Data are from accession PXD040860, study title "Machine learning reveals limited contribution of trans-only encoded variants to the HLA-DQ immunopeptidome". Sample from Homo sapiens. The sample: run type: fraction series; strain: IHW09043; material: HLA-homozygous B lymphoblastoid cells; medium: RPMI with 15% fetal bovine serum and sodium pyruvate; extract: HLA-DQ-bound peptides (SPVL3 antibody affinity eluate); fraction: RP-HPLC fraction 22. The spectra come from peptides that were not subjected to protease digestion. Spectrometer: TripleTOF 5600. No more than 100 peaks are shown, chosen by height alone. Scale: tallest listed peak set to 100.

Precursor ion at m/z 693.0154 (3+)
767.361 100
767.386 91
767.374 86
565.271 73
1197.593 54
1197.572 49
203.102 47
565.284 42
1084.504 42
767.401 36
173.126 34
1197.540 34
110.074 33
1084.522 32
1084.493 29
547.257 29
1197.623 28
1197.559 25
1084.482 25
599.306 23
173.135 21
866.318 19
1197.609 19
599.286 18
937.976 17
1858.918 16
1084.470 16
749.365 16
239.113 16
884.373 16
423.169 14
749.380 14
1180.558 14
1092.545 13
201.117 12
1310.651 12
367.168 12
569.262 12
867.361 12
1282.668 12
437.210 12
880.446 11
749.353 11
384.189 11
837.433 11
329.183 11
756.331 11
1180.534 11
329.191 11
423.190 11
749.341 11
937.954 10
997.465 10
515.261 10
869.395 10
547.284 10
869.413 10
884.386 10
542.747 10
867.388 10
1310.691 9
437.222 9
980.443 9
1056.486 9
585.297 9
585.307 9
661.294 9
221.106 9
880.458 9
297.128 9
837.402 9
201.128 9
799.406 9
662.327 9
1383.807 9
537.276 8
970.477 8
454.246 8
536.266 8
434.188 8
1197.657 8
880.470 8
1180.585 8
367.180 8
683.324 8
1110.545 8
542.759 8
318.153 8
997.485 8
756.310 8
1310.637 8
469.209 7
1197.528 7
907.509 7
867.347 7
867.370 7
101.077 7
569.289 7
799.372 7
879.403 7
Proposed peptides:
1. SIQWFHNGNLIPTHTQPS [90%]
Modified residues: none
Chemical formula: C94H137N27O27
Monoisotopic mass: 2076.0177 Da
Matched intensity: 32%
Measured neutral mass: 2076.024 Da
Order not fixed by the main ion series: S1-Q3, N7-N9, P12-T13, H14-Q16, P17-S18
Labelled peaks:
767.374	y7
565.271	internal-PTHTQ
1197.572	b10
203.102	y2
173.126	a2
110.074	immonium H
1084.493	b9
599.286	b10²⁺
937.976	b16²⁺
1858.918	y16-H2O
423.169	internal-HNGN
1180.558	b10-NH3
1310.651	b11
569.262	y5
1282.668	a11
437.210	internal-PTHT
749.353	y7-H2O
384.189	y7²⁺
329.183	b3
515.261	b4
542.747	b9²⁺
880.458	y8
662.327	b5
799.372	b6